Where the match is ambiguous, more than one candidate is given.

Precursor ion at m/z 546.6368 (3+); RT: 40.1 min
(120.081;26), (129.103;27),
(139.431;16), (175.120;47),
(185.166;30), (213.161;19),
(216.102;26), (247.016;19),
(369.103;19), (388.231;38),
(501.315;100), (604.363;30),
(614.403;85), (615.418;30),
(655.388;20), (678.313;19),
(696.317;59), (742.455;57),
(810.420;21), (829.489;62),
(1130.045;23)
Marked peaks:
- y1, 175.120
- y3, 388.231
- y4, 501.315
- y11^2, 604.363
- y5, 614.403
- b7-H2O, 678.313
- b7, 696.317
- y6, 742.455
- y7, 829.489
Call: LSDDPPALSQLLNVR
Confidence: 0.99
Modifications: none; Formula: C71H120N20O24; Calculated monoisotopic mass: 1636.8784 Da; Precursor error: +6.2 ppm; Cleavages seen: 8 of 14; Neutral mass: 1636.889 Da

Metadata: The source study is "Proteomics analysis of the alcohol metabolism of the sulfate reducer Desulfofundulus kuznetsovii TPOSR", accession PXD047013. The biological material was derived from Desulfofundulus sp. TPOSR. The sample: strain: TPOSR (DSM 110707); genome: GCF_011393055.1; material: cells; treatment: lactate (20 mM) as electron donor; time: mid-exponential phase. Enzyme: trypsin. Instrument and fragmentation method: Orbitrap Exploris 480, HCD.